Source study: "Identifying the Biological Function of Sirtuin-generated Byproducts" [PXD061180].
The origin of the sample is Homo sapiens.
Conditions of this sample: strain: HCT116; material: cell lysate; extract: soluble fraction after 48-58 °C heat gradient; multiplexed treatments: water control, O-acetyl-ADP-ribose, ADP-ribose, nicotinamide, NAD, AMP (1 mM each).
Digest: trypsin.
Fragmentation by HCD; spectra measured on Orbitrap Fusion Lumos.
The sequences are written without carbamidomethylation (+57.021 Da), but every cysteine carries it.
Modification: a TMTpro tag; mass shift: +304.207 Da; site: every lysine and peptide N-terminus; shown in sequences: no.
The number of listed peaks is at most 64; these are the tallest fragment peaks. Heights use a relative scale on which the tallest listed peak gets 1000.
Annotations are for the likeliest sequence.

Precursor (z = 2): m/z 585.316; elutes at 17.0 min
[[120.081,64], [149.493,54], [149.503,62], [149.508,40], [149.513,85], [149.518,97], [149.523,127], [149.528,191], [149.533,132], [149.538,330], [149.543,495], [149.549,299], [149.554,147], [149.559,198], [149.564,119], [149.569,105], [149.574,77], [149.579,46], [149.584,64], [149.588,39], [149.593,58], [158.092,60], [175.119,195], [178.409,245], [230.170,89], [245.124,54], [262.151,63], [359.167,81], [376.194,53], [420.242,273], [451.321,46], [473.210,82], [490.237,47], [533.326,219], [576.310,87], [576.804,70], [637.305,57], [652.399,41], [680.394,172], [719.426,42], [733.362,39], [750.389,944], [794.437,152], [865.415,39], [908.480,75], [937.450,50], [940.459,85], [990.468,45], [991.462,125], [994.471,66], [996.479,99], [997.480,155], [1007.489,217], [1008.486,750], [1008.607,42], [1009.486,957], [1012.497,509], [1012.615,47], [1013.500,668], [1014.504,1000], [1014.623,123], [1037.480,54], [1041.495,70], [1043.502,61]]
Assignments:
ion	m/z
y1	175.119
y2	262.151
y3	376.194
y4	490.237
y5	637.305
y6	750.389
b1	420.242
b2	533.326
b3	680.394
b4	794.437
b5	908.480
y1-NH3	158.092
y2-NH3	245.124
y3-NH3	359.167
y4-NH3	473.210
y6-NH3	733.362
a3	652.399
p-H2O 2+	576.310
p-NH3 2+	576.804
imm. F	120.081
Top candidate: DLFNNSR
Reliability: confident
Not ruled out: none found
Matched intensity: 25%; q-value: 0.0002; Protein: Nucleus accumbens-associated protein 1 (NACC1, Q96RE7); Measured neutral mass: 1168.617 Da